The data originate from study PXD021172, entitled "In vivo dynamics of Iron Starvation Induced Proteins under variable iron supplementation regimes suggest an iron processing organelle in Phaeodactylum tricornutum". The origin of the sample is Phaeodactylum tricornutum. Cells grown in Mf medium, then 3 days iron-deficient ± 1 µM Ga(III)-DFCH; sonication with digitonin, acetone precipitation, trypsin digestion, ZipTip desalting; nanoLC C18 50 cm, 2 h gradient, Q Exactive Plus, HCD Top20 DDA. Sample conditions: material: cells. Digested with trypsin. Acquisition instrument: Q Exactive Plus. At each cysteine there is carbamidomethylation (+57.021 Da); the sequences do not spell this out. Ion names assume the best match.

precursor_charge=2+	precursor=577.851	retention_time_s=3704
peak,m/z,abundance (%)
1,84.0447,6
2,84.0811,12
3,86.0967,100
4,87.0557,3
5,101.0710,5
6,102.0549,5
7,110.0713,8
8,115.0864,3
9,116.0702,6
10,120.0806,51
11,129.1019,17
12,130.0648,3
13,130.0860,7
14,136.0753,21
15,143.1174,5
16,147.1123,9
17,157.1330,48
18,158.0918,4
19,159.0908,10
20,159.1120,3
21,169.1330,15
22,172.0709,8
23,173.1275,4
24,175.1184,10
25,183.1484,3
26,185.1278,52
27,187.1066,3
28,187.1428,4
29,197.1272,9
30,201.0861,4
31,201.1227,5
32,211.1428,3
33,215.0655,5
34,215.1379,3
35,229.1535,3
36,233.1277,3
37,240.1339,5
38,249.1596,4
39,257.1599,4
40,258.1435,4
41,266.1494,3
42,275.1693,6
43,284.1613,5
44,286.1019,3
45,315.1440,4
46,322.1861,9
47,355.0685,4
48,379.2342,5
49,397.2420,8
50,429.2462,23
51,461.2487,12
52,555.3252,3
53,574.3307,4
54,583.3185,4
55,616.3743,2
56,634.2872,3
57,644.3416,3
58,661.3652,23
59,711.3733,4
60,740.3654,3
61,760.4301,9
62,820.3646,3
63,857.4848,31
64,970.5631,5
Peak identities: 86.0967 [immonium L/I], 185.1278 [b2], 157.1330 [a2], 857.4848 [y7], 429.2462 [y7^2+], 661.3652 [y5], 129.1019 [y1-H2O], 169.1330 [int. PV-CO], 84.0811 [immonium K-NH3], 461.2487 [y3], 159.0908 [immonium W], 197.1272 [int. PV], 147.1123 [y1], 760.4301 [y6], 397.2420 [int. LPVS], 130.0860 [y1-NH3], 84.0447 [immonium Q-NH3], 275.1693 [y2], 970.5631 [y8], 284.1613 [int. PVS], 101.0710 [immonium Q], 201.1227 [int. SL], 258.1435 [y2-NH3], 583.3185 [int. PVSLW], 257.1599 [y2-H2O], 173.1275 [int. SL-CO], 574.3307 [y4], 315.1440 [int. WQ], 183.1484 [int. LP-CO], 266.1494 [int. PVS-H2O], 211.1428 [int. LP], 159.1120 [int. VS-CO], 187.1066 [int. VS], 644.3416 [y5-NH3]
Likeliest peptide: AILPVSLWQK (prob. 99%)
PTMs: none | Calculated mass: 1153.6859 Da | Bond coverage: 8 of 9 | Source protein: Transmembrane protein (PTTT1_LOCUS23403, A0A8J9X425) | Protein positions: 320-329 | Precursor neutral mass: 1153.687 Da